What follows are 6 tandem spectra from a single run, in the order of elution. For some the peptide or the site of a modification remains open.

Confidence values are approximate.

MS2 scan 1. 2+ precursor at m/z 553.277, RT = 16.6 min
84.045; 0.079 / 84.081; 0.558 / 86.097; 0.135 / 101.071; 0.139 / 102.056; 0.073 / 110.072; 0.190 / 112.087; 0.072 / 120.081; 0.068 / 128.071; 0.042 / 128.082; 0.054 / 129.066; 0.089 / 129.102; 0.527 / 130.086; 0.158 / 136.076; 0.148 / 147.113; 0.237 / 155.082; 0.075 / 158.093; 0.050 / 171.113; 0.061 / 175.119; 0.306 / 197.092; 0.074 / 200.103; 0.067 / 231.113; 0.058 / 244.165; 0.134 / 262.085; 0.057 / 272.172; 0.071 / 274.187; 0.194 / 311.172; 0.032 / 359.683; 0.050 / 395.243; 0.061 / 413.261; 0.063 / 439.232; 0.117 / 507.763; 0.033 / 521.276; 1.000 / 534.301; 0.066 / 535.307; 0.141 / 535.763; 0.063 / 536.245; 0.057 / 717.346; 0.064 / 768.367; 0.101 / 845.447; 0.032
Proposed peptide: GAAAM(+15.99)REEVR
Conf.: uncertain, 55%
Lower-ranked matches: -
Fragment annotation:
84.045; 0.079 "Imm-E-H2O" / 84.081; 0.558 "?" / 86.097; 0.135 "?" / 101.071; 0.139 "a2" / 102.056; 0.073 "Imm-E" / 110.072; 0.190 "?" / 112.087; 0.072 "Imm-R-NH3" / 120.081; 0.068 "?" / 128.071; 0.042 "?" / 128.082; 0.054 "?" / 129.066; 0.089 "b2" / 129.102; 0.527 "?" / 130.086; 0.158 "?" / 136.076; 0.148 "?" / 147.113; 0.237 "?" / 155.082; 0.075 "?" / 158.093; 0.050 "y1-NH3" / 171.113; 0.061 "?" / 175.119; 0.306 "y1" / 197.092; 0.074 "?" / 200.103; 0.067 "b3" / 231.113; 0.058 "?" / 244.165; 0.134 "?" / 262.085; 0.057 "?" / 272.172; 0.071 "?" / 274.187; 0.194 "y2" / 311.172; 0.032 "?" / 359.683; 0.050 "?" / 395.243; 0.061 "?" / 413.261; 0.063 "?" / 439.232; 0.117 "?" / 507.763; 0.033 "?" / 521.276; 1.000 "precursor-CH4SO++" / 534.301; 0.066 "?" / 535.307; 0.141 "?" / 535.763; 0.063 "?" / 536.245; 0.057 "?" / 717.346; 0.064 "?" / 768.367; 0.101 "b8-CH4SO" / 845.447; 0.032 "?"

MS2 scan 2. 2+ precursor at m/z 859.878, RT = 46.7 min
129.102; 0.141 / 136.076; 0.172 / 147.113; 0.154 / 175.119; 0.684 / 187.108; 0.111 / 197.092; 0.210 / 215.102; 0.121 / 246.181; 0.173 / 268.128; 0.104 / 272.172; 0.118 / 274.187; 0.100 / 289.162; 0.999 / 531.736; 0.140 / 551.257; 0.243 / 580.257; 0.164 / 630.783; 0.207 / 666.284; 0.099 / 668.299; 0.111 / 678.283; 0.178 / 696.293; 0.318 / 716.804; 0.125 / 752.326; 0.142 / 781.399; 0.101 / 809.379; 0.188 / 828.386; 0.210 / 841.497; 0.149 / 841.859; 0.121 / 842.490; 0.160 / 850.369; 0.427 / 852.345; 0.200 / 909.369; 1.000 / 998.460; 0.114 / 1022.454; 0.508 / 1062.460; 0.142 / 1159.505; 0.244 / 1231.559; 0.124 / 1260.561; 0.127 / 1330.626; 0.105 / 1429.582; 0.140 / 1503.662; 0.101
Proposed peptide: no peptide assigned

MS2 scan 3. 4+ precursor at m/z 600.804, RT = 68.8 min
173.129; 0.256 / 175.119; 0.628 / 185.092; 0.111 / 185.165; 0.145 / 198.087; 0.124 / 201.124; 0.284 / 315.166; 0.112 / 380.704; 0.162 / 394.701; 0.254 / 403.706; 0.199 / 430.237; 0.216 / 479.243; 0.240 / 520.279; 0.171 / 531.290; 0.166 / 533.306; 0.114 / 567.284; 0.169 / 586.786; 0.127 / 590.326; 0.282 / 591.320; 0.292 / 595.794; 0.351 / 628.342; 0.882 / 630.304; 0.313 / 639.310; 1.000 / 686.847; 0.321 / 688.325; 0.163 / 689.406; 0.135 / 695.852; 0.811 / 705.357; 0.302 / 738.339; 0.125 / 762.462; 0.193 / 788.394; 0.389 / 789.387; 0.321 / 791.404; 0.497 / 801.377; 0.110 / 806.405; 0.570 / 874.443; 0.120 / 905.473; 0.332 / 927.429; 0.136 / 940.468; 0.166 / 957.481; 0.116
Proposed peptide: no reliable match

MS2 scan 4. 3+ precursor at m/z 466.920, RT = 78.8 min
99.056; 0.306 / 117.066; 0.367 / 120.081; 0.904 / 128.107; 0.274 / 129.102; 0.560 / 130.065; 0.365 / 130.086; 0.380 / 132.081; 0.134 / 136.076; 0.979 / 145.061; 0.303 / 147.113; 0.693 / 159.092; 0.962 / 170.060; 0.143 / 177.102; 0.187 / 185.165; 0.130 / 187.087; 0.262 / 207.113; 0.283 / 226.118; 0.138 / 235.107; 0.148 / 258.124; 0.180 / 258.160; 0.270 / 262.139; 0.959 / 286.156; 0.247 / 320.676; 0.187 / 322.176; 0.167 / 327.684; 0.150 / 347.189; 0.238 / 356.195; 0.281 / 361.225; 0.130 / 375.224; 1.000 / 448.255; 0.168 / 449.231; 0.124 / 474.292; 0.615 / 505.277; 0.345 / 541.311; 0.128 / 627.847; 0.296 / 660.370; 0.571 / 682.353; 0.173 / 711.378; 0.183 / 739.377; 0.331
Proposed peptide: unknown

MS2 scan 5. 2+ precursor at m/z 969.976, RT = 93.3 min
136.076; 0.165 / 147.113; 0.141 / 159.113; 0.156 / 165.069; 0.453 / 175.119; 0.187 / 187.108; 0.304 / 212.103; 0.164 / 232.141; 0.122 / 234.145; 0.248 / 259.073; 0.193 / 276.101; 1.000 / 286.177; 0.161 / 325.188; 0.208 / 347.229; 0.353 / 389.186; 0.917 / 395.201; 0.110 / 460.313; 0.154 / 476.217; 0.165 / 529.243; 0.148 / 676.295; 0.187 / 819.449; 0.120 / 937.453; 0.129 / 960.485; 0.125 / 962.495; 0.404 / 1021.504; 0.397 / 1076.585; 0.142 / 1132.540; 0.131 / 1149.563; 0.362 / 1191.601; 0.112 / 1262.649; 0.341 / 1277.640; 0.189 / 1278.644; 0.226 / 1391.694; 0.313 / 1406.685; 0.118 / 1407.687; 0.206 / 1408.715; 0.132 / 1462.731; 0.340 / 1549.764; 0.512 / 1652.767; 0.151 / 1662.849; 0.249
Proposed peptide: none found

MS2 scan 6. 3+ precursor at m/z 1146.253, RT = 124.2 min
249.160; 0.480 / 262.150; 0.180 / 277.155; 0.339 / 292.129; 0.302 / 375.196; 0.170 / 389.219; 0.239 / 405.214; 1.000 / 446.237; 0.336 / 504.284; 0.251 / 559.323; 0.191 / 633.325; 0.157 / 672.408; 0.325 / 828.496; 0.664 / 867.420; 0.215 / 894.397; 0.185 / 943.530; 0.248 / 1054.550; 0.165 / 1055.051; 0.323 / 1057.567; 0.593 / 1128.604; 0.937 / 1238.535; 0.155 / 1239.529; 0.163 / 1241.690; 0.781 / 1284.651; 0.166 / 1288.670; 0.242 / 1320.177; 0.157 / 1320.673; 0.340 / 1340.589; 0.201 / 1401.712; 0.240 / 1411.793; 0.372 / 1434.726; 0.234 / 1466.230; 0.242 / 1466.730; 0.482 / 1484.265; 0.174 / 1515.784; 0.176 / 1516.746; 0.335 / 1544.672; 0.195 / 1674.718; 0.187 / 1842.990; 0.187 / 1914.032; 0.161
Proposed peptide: unassigned

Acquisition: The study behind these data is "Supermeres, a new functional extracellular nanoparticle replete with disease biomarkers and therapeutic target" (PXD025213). Derived from Homo sapiens. Extracellular nanoparticles (small extracellular vesicles, non-vesicular fractions, exomeres and supermeres) were isolated from DiFi colorectal cancer cells by sequential ultracentrifugation and iodixanol gradients. Their proteomes were compared by LC-MS/MS to define the protein content of supermeres. Protease used: trypsin. The instrument in this experiment was Q Exactive Plus; ions were fragmented by HCD.